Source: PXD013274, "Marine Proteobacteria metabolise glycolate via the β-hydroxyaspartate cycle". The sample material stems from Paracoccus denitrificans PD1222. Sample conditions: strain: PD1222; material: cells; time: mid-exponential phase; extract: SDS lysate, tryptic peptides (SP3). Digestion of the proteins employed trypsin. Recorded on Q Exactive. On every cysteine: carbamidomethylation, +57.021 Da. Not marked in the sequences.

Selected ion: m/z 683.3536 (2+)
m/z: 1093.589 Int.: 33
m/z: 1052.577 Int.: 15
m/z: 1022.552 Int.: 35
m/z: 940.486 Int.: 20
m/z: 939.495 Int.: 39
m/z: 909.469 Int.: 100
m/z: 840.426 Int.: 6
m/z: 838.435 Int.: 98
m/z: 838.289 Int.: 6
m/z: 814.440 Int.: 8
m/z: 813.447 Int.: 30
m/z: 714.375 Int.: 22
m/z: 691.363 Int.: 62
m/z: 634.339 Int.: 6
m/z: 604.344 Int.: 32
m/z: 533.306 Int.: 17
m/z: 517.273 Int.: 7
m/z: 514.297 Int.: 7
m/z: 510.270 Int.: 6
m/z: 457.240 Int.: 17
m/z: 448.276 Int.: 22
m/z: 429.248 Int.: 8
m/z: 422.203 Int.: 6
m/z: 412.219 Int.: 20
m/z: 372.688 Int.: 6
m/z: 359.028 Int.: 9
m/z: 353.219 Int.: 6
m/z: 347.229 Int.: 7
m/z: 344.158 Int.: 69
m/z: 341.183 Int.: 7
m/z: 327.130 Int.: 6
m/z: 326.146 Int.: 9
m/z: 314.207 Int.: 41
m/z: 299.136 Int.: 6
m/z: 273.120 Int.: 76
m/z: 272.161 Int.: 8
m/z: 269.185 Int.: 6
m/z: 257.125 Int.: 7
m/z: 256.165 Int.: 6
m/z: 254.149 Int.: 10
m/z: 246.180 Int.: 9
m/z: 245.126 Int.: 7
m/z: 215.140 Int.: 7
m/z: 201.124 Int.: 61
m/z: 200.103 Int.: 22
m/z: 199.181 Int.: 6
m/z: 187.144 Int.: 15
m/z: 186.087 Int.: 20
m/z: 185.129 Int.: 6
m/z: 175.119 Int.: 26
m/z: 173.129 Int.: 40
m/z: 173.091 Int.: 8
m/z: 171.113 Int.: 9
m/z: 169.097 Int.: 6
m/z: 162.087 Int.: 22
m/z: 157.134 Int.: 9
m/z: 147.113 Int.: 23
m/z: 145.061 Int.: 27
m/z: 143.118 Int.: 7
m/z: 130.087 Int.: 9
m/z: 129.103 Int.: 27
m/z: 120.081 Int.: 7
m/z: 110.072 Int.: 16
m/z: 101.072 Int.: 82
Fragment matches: 147.113: y1 +K; 246.180: y2 +V; 347.229: y3 +T; 448.276: y4 +T; 634.339: y6 +GE; 691.363: y7 +G; 838.435: y8 +F; 909.469: y9 +A; 1022.552: y10 +L; 1093.589: y11 +A; 145.061: b2 +SG; 273.120: b3 +Q; 344.158: b4 +A; 457.240: b5 +L; 129.103: y1-H2O; 130.087: y1-NH3; 326.146: b4-H2O; 327.130: b4-NH3; 510.270: b6-H2O; 245.126: a3; 429.248: a5; 157.134: internal AL-CO; 173.129: internal TV-CO; 185.129: internal AL; 186.087: internal GQ; 200.103: internal QA; 201.124: internal TV; 256.165: internal ALA; 257.125: internal GQA; 101.072: immonium Q; 120.081: immonium F
Likeliest peptide: SGQALAFGGETTVK, probability 99%
Modified residues: none
Precursor mass error: -0.7 ppm
Explained intensity: 67%
Backbone bonds with an ion: 11 of 13
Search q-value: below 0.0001
Source protein: Hydroxypyruvate reductase (Pden_2195, A1B443)
Location: 291-304
Neutral mass: 1364.693 Da
Order not fixed by the main ion series: S1-G2, G9-E10